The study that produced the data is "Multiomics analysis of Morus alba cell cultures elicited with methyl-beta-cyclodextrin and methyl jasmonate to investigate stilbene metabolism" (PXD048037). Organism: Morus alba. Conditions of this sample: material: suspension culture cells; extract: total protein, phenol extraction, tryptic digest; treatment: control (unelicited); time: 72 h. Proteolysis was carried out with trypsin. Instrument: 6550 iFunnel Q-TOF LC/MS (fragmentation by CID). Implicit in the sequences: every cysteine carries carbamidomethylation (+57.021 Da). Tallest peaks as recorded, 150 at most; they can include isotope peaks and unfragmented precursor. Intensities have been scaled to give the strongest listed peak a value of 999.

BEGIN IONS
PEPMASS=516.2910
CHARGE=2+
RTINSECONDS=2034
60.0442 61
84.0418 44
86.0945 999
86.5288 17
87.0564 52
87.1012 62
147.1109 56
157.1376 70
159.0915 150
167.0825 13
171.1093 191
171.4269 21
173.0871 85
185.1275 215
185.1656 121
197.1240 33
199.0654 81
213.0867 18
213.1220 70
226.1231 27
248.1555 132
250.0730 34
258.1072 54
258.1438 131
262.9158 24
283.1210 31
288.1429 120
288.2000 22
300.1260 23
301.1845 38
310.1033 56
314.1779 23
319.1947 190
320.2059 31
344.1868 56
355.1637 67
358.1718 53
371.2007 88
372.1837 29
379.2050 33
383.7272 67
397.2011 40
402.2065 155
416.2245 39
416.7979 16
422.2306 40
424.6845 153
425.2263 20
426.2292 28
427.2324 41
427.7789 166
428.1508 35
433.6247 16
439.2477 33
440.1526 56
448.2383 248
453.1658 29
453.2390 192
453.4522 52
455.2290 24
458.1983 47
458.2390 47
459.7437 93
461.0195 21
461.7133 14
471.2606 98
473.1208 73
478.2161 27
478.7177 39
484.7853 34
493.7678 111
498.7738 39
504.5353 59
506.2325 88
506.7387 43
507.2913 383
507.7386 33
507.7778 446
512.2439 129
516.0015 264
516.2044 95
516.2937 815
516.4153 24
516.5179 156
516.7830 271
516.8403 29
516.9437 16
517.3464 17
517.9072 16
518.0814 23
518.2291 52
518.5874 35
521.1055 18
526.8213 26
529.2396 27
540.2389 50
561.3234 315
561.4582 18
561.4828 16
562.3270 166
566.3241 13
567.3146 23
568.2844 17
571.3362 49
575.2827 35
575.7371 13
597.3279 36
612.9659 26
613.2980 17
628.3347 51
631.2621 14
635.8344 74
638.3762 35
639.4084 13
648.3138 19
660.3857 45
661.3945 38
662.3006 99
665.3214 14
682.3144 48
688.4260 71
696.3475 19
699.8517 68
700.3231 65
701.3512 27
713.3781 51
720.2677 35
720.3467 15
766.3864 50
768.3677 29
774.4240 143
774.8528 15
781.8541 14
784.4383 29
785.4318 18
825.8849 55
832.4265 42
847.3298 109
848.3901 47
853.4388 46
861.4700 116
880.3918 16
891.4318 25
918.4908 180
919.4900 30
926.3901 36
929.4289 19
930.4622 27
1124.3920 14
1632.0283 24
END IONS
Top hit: LGSNVLEATK
ID confidence: 99%
Modified residues: none
Elemental formula: C44H78N12O16
Theoretical neutral mass: 1030.5659 Da
Error: +1.5 ppm
Intensity explained: 40%
Cleavages seen: 9 of 9
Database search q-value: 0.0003
From protein: Nucleolar protein 56 (L484_002679, W9S8K9)
Protein positions: 103-112
Observed mass: 1030.567 Da
Stretches of unproven order: none
Interpreted peaks: 60.0442: imm S, 86.0945: imm L/I, 147.1109: y1, 171.1093: b2, 248.1555: y2, 258.1438: b3, 301.1845: y3-H2O, 319.1947: y3, 355.1637: b4-NH3, 358.1718: internal-GSNV, 372.1837: b4, 379.2050: y7-NH3^2+, 422.2306: y8-H2O^2+, 448.2383: y4, 453.2390: b5-H2O, 459.7437: y9^2+, 471.2606: b5, 507.2913: precursor-H2O^2+, 507.7778: precursor-NH3^2+, 561.3234: y5, 562.3270: y5 isotope, 566.3241: b6-H2O, 567.3146: b6-NH3, 660.3857: y6, 661.3945: y6 isotope, 696.3475: b7-NH3, 713.3781: b7, 774.4240: y7, 861.4700: y8, 918.4908: y9, 919.4900: y9 isotope